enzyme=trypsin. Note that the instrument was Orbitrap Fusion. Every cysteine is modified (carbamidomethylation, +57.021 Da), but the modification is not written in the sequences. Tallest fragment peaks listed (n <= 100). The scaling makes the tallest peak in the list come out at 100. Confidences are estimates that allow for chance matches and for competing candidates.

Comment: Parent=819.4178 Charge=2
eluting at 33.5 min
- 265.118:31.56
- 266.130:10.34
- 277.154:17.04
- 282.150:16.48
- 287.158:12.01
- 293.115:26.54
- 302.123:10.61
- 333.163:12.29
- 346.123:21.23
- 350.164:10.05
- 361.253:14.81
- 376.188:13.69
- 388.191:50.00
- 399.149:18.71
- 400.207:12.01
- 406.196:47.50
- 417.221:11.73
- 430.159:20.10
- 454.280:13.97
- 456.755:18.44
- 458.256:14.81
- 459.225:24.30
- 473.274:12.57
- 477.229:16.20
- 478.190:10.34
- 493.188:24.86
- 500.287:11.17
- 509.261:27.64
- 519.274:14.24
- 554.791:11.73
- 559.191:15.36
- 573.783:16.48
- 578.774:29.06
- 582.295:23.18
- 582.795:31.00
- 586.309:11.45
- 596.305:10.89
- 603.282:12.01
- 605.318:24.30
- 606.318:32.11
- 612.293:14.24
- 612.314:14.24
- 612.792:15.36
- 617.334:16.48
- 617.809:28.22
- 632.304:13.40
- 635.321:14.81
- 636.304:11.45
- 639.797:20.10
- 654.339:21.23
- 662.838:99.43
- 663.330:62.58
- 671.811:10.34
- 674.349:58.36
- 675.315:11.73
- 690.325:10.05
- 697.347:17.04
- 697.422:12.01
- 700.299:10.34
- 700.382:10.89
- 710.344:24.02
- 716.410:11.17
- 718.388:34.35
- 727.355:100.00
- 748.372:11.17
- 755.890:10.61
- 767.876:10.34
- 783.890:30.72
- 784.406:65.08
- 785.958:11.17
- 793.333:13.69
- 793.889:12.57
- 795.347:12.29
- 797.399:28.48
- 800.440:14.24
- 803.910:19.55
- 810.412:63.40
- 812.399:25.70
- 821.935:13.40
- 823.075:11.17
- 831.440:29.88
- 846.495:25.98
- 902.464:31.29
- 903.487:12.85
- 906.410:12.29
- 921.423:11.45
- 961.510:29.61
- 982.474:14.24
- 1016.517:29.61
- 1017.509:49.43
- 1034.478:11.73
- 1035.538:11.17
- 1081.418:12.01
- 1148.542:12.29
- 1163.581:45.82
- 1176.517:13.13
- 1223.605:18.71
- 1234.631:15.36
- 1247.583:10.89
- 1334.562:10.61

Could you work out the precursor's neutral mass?
Mass (neutral) 1636.821 Da, computed as (m/z − 1.00728) × 2.

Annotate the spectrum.
ion	m/z
int(ETD)	346.123
int(ETDF)	493.188
y9^2+	554.791
y5	605.318
y10^2+	612.314
y11^2+	662.838
y6-H2O	700.382
y6	718.388
y12^2+	727.355
y13^2+	783.890
precursor-H2O^2+	810.412
y7	846.495
y8	961.510
b10	1148.542
y10	1223.605

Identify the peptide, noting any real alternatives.
AIETDFDKIN(deam)ETLK - 98%

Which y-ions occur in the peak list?
y5, y6, y7, y8, y9, y10, y11, y12 and y13.